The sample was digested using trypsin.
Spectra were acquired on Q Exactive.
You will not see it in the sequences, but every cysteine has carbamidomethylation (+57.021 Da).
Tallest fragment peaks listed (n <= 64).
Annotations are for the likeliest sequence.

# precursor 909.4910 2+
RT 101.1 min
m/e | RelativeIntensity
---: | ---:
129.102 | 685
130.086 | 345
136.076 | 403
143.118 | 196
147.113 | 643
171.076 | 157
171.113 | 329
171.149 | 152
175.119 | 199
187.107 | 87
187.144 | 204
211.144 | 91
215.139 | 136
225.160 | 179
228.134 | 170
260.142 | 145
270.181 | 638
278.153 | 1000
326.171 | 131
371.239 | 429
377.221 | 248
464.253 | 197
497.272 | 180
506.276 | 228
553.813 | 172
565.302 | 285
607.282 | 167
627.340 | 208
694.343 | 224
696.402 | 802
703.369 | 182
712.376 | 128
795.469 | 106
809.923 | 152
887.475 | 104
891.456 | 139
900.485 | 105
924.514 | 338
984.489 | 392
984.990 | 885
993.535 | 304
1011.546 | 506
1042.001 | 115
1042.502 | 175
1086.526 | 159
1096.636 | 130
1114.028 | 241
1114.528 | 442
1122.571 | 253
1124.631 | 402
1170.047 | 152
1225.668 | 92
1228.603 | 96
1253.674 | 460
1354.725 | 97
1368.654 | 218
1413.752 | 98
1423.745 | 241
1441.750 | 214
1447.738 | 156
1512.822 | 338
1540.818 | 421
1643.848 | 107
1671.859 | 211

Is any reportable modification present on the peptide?
Modifications to report: none.

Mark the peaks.
147.113: y1 +K
278.153: y2 +M
377.221: y3 +V
464.253: y4 +S
565.302: y5 +T
694.343: y6 +E
1122.571: y10
1447.738: y13 +PLD
215.139: b2 +TI
371.239: b3 +R
696.402: b6 +PLD
795.469: b7 +V
924.514: b8 +E
1011.546: b9 +S
506.276: b9 2+
1124.631: b10 +I
1253.674: b11 +E
627.340: b11 2+
1354.725: b12 +T
1441.750: b13 +S
1540.818: b14 +V
1671.859: b15 +M
129.102: y1-H2O
130.086: y1-NH3
260.142: y2-H2O
993.535: b9-H2O
497.272: b9-H2O 2+
553.813: b10-H2O 2+
1423.745: b13-H2O
712.376: b13-H2O 2+
187.144: a2
1096.636: a10
1413.752: a13
1512.822: a14
900.485: p-H2O 2+
187.107: int. SV
211.144: int. PL
326.171: int. PLD

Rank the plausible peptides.
TIRPLDVESIETSVMK
Confidence in the match: 99%

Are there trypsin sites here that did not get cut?
Count: 0.